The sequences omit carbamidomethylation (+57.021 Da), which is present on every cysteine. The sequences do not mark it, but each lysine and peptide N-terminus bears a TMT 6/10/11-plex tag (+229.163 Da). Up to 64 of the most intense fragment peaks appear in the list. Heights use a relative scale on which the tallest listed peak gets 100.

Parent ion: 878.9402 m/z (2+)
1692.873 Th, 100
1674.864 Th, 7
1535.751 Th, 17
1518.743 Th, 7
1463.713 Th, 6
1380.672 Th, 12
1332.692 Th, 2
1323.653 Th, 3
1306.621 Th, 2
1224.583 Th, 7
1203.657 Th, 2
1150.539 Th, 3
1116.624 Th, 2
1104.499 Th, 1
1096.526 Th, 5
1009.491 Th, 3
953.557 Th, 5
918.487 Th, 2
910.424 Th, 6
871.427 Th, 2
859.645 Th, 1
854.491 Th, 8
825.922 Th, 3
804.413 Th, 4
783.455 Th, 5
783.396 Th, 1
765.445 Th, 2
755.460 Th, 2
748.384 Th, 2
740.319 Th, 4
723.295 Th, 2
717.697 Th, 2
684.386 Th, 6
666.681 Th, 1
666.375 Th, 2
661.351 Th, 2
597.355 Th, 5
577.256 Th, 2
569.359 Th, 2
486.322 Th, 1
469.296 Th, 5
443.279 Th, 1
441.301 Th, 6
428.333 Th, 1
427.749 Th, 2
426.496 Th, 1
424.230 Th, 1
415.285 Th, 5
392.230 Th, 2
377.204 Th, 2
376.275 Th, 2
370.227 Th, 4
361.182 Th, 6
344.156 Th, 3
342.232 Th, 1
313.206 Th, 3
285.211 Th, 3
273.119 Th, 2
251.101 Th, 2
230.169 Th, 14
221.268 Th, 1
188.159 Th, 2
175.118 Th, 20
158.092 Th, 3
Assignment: M[+15.9949]GVQSVAVYSEADR
Assignment confidence: very high, 99%
Theoretical neutral mass: 1755.8664 Da
Mass error: -0.3 ppm
Explained intensity: 42%
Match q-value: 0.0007
Identified fragments:
175.118 y1
230.169 intact tag
1380.672 y13
854.491 b7-CH4SO
1224.583 y11
684.386 b5-CH4SO
910.424 y8
361.182 y3
469.296 b3-CH4SO
1096.526 y10
783.455 b6-CH4SO
597.355 b4-CH4SO
953.557 b8-CH4SO
740.319 y6
370.227 b2-CH4SO
1009.491 y9
1323.653 y12
344.156 y3-NH3
158.092 y1-NH3
1116.624 b9-CH4SO
377.204 b1
1332.692 b11-CH4SO
273.119 y2-NH3
1306.621 y12-NH3
723.295 y6-NH3
1203.657 b10-CH4SO
748.384 b5
918.487 b7
661.351 b4
577.256 y5

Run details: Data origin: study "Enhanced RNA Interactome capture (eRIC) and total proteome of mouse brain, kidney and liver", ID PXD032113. Derived from Mus musculus. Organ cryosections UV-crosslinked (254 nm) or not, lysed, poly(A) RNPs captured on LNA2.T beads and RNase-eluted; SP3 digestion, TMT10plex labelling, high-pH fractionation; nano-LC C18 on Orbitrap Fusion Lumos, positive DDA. Sample details: strain: C57BL/6J; genotype: wild type. The protease used was trypsin. Analysis was carried out on Orbitrap Fusion Lumos.